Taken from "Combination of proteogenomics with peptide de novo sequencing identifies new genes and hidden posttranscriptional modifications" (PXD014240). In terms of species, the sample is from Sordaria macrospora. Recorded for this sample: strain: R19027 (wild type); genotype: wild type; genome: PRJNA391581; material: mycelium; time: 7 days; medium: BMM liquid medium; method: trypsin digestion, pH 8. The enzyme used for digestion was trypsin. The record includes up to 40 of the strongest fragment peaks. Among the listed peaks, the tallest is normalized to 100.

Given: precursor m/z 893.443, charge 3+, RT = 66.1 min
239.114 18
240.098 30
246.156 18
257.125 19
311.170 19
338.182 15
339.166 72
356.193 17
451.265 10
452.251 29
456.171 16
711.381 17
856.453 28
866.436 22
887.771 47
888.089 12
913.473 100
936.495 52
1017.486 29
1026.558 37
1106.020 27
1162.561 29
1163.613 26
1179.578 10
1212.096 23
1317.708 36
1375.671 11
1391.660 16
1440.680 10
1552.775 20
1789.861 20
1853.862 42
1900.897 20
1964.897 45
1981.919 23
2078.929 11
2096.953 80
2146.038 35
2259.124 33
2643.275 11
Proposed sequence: QQVLLDQGEDIM[Oxidation]EHLGPELAAEAR
Assignment confidence: good
Modifications: oxidation on M12; Chemical formula: C113H184N32O41S; Theoretical neutral mass: 2677.3017 Da; Bonds covered: 11 of 23; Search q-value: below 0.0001
Annotated peaks: y2 (246.156) | y8 (856.453) | y9 (913.473) | y10 (1026.558) | y11 (1163.613) | y14 (1552.775) | y17 (1853.862) | y18 (1981.919) | y19 (2096.953) | b2 (257.125) | b3 (356.193) | y17-CH4SO (1789.861) | y18-NH3 (1964.897) | y19-H2O (2078.929) | y20-CH4SO (2146.038) | y21-CH4SO (2259.124) | b2-H2O (239.114) | b2-NH3 (240.098) | b3-H2O (338.182) | b3-NH3 (339.166) | b4-H2O (451.265) | b4-NH3 (452.251) | precursor-NH3+++ (887.771)
Apparently also in the isolation window: AVTEATFQQHGGTDLTSFDATPDQDPGAPIYYR, 4+, precursor 893.17. Ions: y5 (711.381) | y8 (936.495) | y10 (1179.578) | y12 (1391.660)